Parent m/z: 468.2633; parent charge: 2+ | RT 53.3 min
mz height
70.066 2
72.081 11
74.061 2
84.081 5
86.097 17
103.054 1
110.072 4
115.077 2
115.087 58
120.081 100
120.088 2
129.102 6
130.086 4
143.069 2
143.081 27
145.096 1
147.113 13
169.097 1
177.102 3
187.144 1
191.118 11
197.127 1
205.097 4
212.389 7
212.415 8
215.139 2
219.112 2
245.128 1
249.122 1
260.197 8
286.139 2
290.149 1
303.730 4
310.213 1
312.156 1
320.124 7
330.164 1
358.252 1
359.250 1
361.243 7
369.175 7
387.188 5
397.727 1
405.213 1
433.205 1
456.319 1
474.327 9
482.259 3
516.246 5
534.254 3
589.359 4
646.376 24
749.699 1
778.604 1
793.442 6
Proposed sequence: AAFGDLTIK - confident, 99%
Modified residues: none
Chemical formula: C43H70N10O13
Calculated monoisotopic mass: 934.5124 Da
Error: -0.4 ppm
Bond coverage: 7 of 8
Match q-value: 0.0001
Taxon: Fructobacillus tropaeoli
Observed mass: 934.512 Da
Annotation:
74.061,Imm-T
84.081,Imm-K-NH3
86.097,Imm-L/I
115.087,a2+
120.081,Imm-F
129.102,y1-H2O+
130.086,y1-NH3+
143.081,b2+
147.113,y1+
177.102,internal FG-CO
187.144,internal LT-CO
191.118,internal AF-CO
197.127,internal LT-H2O
205.097,internal FG
215.139,internal LT
219.112,internal AF
260.197,y2+
286.139,internal GDL
290.149,b3+
312.156,internal DLT-H2O
320.124,internal FGD
330.164,internal DLT
361.243,y3+
387.188,internal GDLT
433.205,internal FGDL
456.319,y4-H2O+
474.327,y4+
589.359,y5+
646.376,y6+
793.442,y7+

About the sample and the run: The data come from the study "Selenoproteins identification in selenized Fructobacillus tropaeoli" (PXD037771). The specimen is from Fructobacillus tropaeoli. Sample conditions: strain: CRL 2034; material: cell-free extract; medium: MRSf; time: 24 h growth; extract: size-exclusion chromatography selenium peak fraction, trypsin digest. Peptides were generated by digestion with trypsin. The instrument was Q Exactive HF, and the fragmentation method was HCD.